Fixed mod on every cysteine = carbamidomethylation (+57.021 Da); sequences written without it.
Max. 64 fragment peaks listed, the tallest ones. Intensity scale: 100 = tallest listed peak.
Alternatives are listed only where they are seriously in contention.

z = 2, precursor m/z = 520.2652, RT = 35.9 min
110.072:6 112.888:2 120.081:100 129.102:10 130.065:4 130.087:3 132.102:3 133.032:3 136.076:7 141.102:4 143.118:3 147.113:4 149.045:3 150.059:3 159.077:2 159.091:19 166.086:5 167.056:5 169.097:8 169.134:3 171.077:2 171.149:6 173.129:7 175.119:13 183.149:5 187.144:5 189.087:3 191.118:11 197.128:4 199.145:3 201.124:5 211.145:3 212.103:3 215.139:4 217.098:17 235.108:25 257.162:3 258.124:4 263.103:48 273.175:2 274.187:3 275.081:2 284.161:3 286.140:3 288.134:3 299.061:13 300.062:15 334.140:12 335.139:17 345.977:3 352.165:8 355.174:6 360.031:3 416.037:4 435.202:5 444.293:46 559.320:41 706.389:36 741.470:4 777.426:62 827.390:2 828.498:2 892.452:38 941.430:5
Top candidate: FDAFDGLVR (0.99)
Calculated monoisotopic mass: 1038.5134 Da
Bonds covered: 7 of 8
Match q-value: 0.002
From protein: Hsp90 co-chaperone HCH1 (HCH1, P53834)
Protein positions: 117-125
Species: Saccharomyces cerevisiae
Neutral mass: 1038.516 Da
Stretches of unproven order: G6-L7
Marked peaks: 120.081 [F immonium]; 175.119 [y1]; 235.108 [a2]; 257.162 [y2-NH3]; 263.103 [b2]; 274.187 [y2]; 286.140 [internal DGL]; 334.140 [b3]; 444.293 [y4]; 559.320 [y5]; 706.389 [y6]; 777.426 [y7]; 892.452 [y8]

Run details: Origin (species): Saccharomyces cerevisiae. Proteolytic enzyme: trypsin. Mass spectrometer Q Exactive HF, fragmentation HCD.